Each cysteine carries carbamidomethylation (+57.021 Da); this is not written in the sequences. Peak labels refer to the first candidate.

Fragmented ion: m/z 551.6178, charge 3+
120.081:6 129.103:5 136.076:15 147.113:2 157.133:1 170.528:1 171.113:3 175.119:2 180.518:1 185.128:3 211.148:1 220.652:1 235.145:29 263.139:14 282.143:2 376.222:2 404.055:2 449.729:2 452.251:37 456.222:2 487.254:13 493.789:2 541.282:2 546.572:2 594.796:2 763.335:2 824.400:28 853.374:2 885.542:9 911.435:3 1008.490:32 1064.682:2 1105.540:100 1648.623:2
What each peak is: Y immonium = 136.08; internal LA-CO = 157.13; y1 = 175.12; internal LA = 185.13; a2 = 235.15; b2 = 263.14; internal PPS = 282.14; b3 = 376.22; y8^2 = 456.22; y4 = 541.28; y11-H2O^2 = 594.80; y7 = 824.40; y8 = 911.44; y9 = 1008.49; y10 = 1105.54
Peptide call: YVLATPPSPADTQHR, 0.99
Calculated mass: 1651.8318 Da | Mass error: -0.2 ppm | Matched intensity: 72% | Measured neutral mass: 1651.832 Da | Stretches of unproven order: Y1-V2, A4-T5, P9-D11, T12-H14

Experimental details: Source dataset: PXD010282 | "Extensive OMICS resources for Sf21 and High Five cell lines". The study's record names Spodoptera frugiperda and Trichoplusia ni. Sample conditions: strain: High Five; material: cells; extract: tryptic peptides, high pH reversed-phase prefractionated; method: MaxQuant Andromeda peak list, HCD FTMS. Cleaved with trypsin. Processing: isotope clusters collapsed and converted to charge 1; other peaks left as measured.